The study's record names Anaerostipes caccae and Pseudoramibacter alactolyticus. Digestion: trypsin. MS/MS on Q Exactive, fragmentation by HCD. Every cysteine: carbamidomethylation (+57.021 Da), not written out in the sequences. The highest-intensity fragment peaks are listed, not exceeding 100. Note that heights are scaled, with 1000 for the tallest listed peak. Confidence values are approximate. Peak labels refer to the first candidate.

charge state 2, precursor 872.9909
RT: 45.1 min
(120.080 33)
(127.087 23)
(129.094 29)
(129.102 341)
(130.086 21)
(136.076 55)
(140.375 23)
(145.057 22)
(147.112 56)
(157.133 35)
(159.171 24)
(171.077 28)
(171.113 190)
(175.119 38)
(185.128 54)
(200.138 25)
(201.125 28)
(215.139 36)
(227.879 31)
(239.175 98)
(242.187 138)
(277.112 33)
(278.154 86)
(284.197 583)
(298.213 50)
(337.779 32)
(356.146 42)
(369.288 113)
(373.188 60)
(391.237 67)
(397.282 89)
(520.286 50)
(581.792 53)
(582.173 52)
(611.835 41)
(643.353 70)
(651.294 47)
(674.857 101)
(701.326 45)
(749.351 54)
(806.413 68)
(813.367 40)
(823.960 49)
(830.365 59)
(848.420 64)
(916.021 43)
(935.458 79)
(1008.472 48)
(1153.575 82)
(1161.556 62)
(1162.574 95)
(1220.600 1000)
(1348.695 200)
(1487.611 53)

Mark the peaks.
120.08 imm(F) | 129.10 y1-H2O | 130.09 y1-NH3 | 147.11 y1 | 157.13 int AL-CO | 171.11 b2 | 185.13 int AL | 242.19 int LK | 278.15 y2 | 284.20 b3 | 298.21 int ALL | 369.29 a4 | 373.19 int PFQ | 391.24 y3 | 397.28 b4 | 520.29 y4 | 674.86 y11(2+) | 701.33 int PFQVND | 749.35 y6 | 848.42 y7 | 1220.60 y10 | 1348.70 y11

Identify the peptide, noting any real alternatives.
VALLKPFQVNDELMK
Reliability: high
Lower-ranked matches: none in contention

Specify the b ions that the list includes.
b2, b3 and b4.